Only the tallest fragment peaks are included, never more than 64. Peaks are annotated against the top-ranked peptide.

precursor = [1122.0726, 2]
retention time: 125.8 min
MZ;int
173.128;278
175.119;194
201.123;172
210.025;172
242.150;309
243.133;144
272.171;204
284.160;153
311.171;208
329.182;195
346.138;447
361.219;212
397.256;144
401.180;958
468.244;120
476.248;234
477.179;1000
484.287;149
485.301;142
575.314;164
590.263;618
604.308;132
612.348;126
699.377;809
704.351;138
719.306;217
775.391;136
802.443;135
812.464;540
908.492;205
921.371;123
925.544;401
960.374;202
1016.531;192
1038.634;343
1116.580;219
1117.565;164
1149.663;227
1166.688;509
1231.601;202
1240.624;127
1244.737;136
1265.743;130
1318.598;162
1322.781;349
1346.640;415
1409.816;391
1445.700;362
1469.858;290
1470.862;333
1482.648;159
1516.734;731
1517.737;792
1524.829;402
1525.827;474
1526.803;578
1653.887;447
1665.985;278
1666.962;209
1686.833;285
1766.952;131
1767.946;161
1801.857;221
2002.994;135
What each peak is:
m/z 173.13: internal LS-CO
m/z 201.12: internal LS
m/z 242.15: internal QL
m/z 243.13: internal LE
m/z 311.17: internal LSQ-H2O
m/z 329.18: internal LSQ
m/z 346.14: b3
m/z 397.26: y3
m/z 477.18: b4
m/z 484.29: y4
m/z 590.26: b5
m/z 612.35: y5
m/z 699.38: y6
m/z 719.31: b6
m/z 812.46: y7
m/z 921.37: b8
m/z 925.54: y8
m/z 960.37: b9-H2O
m/z 1038.63: y9
m/z 1149.66: y10-NH3
m/z 1166.69: y10
m/z 1265.74: y11
m/z 1318.60: b12
m/z 1322.78: y12
m/z 1409.82: y13
m/z 1524.83: y14
m/z 1525.83: y14 iso1
m/z 1653.89: y15
m/z 1766.95: y16
m/z 1767.95: y16 iso1
Peptide matches:
1. [-17.0265]-QAYMLEDSGVQLLLSQSHLK: almost certain, 99%
Formula: C99H159N25O32S
Share of listed intensity explained: 52%
Bond coverage: 15 of 19
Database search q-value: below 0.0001
From protein: Probable non-ribosomal peptide synthetase (PA2402, Q9I179)
Taxon: Pseudomonas aeruginosa
Observed mass: 2242.131 Da

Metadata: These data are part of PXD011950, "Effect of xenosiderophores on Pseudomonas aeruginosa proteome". Biological source: Pseudomonas aeruginosa PAO1. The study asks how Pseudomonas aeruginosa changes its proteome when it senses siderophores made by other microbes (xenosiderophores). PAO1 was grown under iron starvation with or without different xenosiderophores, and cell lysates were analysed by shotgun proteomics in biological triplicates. Sample details: strain: PAO1; material: cell lysate; medium: iron-starvation medium. Cleavage enzyme: trypsin. Instrument used: Q Exactive.